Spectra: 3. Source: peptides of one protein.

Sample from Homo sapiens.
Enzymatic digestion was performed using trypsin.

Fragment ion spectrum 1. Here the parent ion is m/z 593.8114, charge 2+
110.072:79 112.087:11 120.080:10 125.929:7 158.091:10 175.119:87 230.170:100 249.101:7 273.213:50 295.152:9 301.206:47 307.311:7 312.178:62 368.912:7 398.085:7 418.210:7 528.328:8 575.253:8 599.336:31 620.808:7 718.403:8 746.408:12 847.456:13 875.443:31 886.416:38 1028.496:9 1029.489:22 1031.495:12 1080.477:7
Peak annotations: 175.119 [y1] | 312.178 [y2] | 886.416 [y7] | 301.206 [b1] | 599.336 [b4] | 746.408 [b5] | 875.443 [b6] | 158.091 [y1-NH3] | 295.152 [y2-NH3] | 273.213 [a1] | 718.403 [a5] | 847.456 [a6] | 110.072 [immonium H] | 112.087 [immonium R-NH3] | 120.080 [immonium F] | 230.170 [intact tag]
Peptide candidates:
- (tmt)-APSNFEHR (confidence 99%)

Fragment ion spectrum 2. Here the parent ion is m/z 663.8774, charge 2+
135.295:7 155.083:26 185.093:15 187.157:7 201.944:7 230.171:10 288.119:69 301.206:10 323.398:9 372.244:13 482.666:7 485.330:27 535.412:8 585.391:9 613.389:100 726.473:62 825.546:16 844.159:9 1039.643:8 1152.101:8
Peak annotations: 288.119 [y3] | 301.206 [b1] | 372.244 [b2] | 485.330 [b3] | 613.389 [b4] | 726.473 [b5] | 825.546 [b6] | 1039.643 [b8] | 585.391 [a4] | 155.083 [int(PG)] | 230.171 [intact tag]
Peptide candidates:
- (tmt)-AALQLVVDPGD (confidence 99%)

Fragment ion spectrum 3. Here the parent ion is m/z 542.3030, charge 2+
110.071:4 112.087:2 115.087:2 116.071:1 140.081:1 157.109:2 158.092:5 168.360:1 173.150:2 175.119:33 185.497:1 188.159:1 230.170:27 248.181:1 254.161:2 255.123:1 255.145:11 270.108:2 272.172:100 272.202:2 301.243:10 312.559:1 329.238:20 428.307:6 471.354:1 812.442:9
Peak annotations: 175.119 [y1] | 272.172 [y2] | 329.238 [b1] | 428.307 [b2] | 812.442 [b6] | 157.109 [y1-H2O] | 158.092 [y1-NH3] | 254.161 [y2-H2O] | 255.145 [y2-NH3] | 301.243 [a1] | 270.108 [int(DPG)] | 112.087 [immonium R-NH3] | 230.170 [intact tag]
Peptide candidates:
- (tmt)-VVDPGDPR (confidence 95%)

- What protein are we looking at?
  Serine/threonine-protein kinase PAK 4 (PAK4, O96013).

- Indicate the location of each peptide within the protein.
  APSNFEHR (13-20), AALQLVVDPGD (306-316), VVDPGDPR (311-318).

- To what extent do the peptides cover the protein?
  The sequence coverage is 21 of 591 residues, equal to 4%.